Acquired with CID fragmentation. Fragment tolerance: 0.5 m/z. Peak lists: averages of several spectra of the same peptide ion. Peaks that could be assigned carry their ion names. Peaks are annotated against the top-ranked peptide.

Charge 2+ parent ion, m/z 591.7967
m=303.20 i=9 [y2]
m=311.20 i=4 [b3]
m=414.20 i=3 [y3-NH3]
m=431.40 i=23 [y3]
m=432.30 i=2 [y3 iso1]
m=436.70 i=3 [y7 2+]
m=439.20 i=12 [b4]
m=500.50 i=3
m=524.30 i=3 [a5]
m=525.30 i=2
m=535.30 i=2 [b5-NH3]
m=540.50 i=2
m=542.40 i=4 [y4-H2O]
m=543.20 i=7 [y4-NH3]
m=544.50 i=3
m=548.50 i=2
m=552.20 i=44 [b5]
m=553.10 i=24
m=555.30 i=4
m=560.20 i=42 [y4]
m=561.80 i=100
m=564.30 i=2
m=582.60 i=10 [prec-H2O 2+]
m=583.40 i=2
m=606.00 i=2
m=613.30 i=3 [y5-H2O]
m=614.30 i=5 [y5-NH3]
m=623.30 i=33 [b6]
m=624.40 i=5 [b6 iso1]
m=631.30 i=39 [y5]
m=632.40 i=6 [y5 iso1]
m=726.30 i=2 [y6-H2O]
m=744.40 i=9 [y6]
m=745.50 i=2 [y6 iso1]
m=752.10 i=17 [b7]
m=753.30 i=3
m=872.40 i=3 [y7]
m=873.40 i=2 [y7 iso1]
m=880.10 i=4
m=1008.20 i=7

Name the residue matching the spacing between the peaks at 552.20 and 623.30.
The gap amounts to 71.10; the matching residue is alanine (A) at residue mass 71.04.

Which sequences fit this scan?
Q(pyro)AQQLAEQQR (0.99)

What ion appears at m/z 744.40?
For m/z 744.40, the assignment is y6: the last 6 residues (LAEQQR), charge 1+.

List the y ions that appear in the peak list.
y2, y3, y4, y5, y6 and y7.

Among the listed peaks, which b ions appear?
b3, b4, b5, b6 and b7.